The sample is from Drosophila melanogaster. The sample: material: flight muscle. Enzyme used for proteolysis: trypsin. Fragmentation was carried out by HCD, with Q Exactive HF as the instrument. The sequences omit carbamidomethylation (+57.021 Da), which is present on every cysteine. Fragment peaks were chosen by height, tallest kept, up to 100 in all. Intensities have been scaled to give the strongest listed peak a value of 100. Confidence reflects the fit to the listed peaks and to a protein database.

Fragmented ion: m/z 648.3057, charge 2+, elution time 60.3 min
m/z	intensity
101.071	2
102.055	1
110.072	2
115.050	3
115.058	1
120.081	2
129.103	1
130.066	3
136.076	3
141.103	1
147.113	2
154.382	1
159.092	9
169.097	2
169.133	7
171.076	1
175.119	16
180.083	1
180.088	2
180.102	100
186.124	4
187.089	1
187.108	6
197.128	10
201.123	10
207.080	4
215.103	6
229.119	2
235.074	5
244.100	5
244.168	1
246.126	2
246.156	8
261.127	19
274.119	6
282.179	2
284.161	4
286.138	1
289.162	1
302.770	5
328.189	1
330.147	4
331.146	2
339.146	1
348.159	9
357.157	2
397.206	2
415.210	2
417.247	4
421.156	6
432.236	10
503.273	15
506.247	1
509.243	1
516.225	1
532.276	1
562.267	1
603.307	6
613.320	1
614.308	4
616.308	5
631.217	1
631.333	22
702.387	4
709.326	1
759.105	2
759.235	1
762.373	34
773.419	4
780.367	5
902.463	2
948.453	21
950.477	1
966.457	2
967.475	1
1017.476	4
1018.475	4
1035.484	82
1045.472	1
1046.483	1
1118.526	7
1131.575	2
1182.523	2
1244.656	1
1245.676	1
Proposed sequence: IM(ox)SWMQAWAR
Confidence in the match: 99%
Chemical formula: C58H86N16O14S2
Calculated monoisotopic mass: 1294.5951 Da
Mass error: +1.4 ppm
Share of listed intensity explained: 58%
Bond coverage: 9 of 9
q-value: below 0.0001
Precursor neutral mass: 1294.597 Da
Order not fixed by the main ion series: none
Peak labels: 1035.48 [y8]; 762.37 [y6]; 631.33 [y5]; 948.45 [y7]; 261.13 [b2]; 175.12 [y1]; 503.27 [y4]; 197.13 [b2-CH4SO]; 432.24 [y3]; 348.16 [b3]; 159.09 [imm(W)]; 246.16 [y2]; 1118.53 [y9-CH4SO]; 421.16 [int(M(ox)SW)]; 274.12 [int(SW)]; 235.07 [int(M(ox)S)]; 616.31 [precursor-CH4SO++]; 330.15 [b3-H2O]; 284.16 [b3-CH4SO]; 614.31 [y5-NH3]; 1018.48 [y8-H2O isotope]; 207.08 [int(M(ox)S-CO)]; 1017.48 [y8-H2O]; 331.15 [int(MQA)]; 246.13 [int(SW-CO)]; 1182.52 [y9]; 415.21 [y3-NH3]; 101.07 [imm(Q)]; 516.23 [b4-H2O]; 509.24 [y8-H2O++]